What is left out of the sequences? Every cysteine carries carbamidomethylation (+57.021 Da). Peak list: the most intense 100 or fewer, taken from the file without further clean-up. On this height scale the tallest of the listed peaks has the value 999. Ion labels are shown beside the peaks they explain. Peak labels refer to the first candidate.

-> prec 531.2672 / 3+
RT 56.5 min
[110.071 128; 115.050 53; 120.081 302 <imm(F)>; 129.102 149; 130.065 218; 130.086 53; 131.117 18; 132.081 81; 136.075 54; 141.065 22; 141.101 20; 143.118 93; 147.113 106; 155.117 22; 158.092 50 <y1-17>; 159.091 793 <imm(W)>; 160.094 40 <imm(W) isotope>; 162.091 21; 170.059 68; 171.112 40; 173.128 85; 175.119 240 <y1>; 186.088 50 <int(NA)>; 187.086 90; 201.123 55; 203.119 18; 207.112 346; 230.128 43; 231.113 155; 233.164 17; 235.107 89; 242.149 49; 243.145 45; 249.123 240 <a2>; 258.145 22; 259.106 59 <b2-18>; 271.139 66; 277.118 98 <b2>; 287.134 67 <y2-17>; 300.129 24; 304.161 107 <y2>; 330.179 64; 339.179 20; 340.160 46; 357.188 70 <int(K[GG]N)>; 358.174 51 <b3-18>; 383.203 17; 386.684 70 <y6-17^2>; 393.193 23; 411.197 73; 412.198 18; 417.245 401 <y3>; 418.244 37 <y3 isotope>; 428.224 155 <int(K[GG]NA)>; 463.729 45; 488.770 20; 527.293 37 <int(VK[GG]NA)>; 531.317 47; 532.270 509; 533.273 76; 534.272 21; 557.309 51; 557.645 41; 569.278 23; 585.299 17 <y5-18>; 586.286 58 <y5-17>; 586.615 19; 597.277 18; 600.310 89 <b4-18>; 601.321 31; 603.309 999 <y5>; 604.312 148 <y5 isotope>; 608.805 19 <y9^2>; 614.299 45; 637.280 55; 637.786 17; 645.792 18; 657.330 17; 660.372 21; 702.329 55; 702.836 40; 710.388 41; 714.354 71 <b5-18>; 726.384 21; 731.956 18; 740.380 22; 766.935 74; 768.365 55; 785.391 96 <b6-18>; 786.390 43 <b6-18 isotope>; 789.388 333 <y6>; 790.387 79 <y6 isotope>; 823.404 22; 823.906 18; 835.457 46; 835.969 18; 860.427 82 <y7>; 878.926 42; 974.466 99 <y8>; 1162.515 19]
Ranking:
#1 EFVK[GG]NAWADIER (confidence 0.99)
PTMs: a diglycine remnant of ubiquitin on K4 | Molecular formula: C71H106N20O22 | Precursor error: +0.4 ppm | Bonds covered: 9 of 11 | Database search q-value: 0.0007 | Residues whose order the peaks leave open: E1-F2, A8-D9

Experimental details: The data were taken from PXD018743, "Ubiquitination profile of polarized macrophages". Sample from Mus musculus. Recorded for this sample: material: macrophages; treatment: vehicle (PBS); extract: K-ε-GG ubiquitin remnant peptide enrichment. Digestion protease: trypsin. Instrument: Q Exactive; fragmentation: HCD.